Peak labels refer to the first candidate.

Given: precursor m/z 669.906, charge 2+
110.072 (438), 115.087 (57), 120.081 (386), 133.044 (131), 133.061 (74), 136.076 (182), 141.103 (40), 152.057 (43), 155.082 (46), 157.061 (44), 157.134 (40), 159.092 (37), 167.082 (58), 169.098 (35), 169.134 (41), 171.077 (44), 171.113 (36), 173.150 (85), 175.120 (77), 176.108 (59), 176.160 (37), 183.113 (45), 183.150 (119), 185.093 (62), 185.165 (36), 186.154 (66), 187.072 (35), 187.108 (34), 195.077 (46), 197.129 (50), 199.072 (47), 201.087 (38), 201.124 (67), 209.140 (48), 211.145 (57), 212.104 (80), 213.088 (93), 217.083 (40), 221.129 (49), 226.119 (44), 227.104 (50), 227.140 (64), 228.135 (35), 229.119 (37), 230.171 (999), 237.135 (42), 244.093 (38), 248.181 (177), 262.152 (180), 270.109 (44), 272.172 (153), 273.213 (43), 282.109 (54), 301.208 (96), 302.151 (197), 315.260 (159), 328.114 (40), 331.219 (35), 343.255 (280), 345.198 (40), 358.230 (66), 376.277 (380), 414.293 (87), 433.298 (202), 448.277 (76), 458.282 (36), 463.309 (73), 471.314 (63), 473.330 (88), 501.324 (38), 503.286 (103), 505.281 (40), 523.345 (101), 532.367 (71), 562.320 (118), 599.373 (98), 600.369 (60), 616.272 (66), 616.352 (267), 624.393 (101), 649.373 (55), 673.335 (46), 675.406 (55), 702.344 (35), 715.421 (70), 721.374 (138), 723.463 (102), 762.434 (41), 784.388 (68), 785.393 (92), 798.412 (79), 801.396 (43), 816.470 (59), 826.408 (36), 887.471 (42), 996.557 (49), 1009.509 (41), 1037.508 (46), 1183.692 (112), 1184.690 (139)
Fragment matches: 376.277 y1 | 523.345 y2 | 624.393 y3 | 723.463 y4 | 996.557 y7 | 343.255 b1 | 414.293 b2 | 501.324 b3 | 616.352 b4 | 715.421 b5 | 816.470 b6 | 315.260 a1 | 473.330 a3 | 120.081 imm(F) | 230.171 tag ion
Peptide: [TMT6plex]-LASN[Deamidated]VTFK[TMT6plex] (very strong)
Mods: a TMT 6/10/11-plex tag on the N-terminus, deamidation on N4 and a TMT 6/10/11-plex tag on K8 | Elemental formula: C56[13C]8H105N11[15N]2O17 | Calculated mass: 1337.7960 Da | Explained intensity: 34% | Species: Mus musculus | Neutral mass: 1337.797 Da | Stretches of unproven order: none

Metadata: organism=Mus musculus. Experimental condition: strain: C57BL/6J; material: pancreatic islets.